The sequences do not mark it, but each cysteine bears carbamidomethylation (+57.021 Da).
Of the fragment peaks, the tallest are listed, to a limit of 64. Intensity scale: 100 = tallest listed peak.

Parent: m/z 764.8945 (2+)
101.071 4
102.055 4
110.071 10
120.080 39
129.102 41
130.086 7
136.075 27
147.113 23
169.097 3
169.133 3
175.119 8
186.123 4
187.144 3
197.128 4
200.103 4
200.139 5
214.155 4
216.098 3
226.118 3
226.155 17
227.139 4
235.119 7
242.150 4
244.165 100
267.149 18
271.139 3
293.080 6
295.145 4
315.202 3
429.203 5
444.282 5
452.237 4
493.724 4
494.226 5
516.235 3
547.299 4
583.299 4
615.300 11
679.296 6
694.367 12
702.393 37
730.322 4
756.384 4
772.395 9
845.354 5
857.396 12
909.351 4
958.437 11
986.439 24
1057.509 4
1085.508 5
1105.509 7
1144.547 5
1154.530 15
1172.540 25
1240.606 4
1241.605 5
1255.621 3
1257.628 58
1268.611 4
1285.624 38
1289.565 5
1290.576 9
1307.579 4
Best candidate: RYNLFM[Dioxidation]EVSLPK
Posterior probability: 90%
Modified residues: dioxidation on M6
Formula: C69H109N17O20S
Calculated monoisotopic mass: 1527.7755 Da
Precursor error: -0.7 ppm
Matched intensity: 67%
Protein's organism: Prevotella intermedia
Observed mass: 1527.774 Da
Residues the ladder does not order: R1-L4
Ion assignments: 102.055 (immonium E), 120.080 (immonium F), 129.102 (y1-H2O), 130.086 (y1-NH3), 136.075 (immonium Y), 147.113 (y1), 226.155 (y2-H2O), 227.139 (y2-NH3), 244.165 (y2), 293.080 (int. M[Dioxidation]E), 429.203 (b6^2+), 444.282 (y4), 493.724 (b7^2+), 494.226 (b7^2+ isotope), 547.299 (b4), 694.367 (b5), 756.384 (p-NH3^2+), 857.396 (b6), 986.439 (b7), 1057.509 (a8), 1085.508 (b8), 1144.547 (a9), 1154.530 (b9-H2O), 1172.540 (b9), 1257.628 (a10), 1285.624 (b10)

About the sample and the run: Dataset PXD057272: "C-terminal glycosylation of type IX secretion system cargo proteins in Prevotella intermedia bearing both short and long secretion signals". Organism(s): Prevotella intermedia ATCC 25611 = DSM 20706. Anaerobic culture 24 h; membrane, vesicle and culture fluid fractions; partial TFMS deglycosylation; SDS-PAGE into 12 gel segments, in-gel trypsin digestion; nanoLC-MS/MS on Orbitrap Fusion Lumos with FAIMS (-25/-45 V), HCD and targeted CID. Sample details: strain: ATCC 25611; medium: brain-heart infusion and tryptic soy broth with hemin, vitamin K and cysteine; time: 24 h growth. Digestion protease: trypsin. Tandem mass spectra were obtained on Orbitrap Fusion Lumos.